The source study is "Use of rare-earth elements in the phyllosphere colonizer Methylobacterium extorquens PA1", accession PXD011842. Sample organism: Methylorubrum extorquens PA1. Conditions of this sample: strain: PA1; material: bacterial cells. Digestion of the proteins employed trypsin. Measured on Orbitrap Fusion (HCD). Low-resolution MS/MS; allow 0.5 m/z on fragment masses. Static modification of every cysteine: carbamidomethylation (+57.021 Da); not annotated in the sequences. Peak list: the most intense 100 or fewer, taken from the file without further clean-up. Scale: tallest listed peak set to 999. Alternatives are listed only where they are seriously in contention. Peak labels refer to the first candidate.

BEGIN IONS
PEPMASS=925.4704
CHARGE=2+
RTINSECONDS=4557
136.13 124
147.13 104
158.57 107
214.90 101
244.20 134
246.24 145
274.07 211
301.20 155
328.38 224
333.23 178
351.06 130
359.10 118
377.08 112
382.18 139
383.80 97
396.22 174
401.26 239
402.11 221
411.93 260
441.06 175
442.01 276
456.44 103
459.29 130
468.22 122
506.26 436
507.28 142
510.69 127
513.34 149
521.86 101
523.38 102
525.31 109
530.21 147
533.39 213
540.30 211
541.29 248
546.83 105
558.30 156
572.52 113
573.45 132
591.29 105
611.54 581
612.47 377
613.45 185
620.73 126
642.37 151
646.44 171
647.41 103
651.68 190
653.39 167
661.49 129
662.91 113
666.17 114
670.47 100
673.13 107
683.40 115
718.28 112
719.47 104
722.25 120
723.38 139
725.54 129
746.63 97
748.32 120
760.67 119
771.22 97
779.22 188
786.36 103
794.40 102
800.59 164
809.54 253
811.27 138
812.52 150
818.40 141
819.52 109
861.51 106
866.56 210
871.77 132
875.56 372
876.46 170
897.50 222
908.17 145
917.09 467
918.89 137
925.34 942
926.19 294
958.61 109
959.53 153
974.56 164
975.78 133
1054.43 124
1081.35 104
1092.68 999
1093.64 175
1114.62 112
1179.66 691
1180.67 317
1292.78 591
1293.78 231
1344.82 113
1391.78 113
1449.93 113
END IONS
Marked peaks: {"333.23": "y3 +TGR", "533.39": "y5 +SI", "646.44": "y6 +L", "809.54": "y7 +Y", "866.56": "y8 +G", "1092.68": "y10 +PE", "546.83": "y10²⁺", "1179.66": "y11 +S", "1292.78": "y12 +L", "1391.78": "y13 +V", "274.07": "b3 +TGD", "459.29": "b5 +QG", "558.30": "b6 +V", "540.30": "b6-H2O", "541.29": "b6-NH3", "653.39": "b7-H2O", "246.24": "a3", "136.13": "imm(Y)", "1093.64": "y10 13C", "1180.67": "y11 13C", "1293.78": "y12 13C"}
Ranked matches:
* TGDQGVLSPEGYLSITGR (99%)
Chemical formula: C79H128N22O29
Mass error: +2.4 ppm
Cleavages seen: 10 of 17
Order not fixed by the main ion series: T1-D3, Q4-G5, P9-E10, S14-I15, T16-R18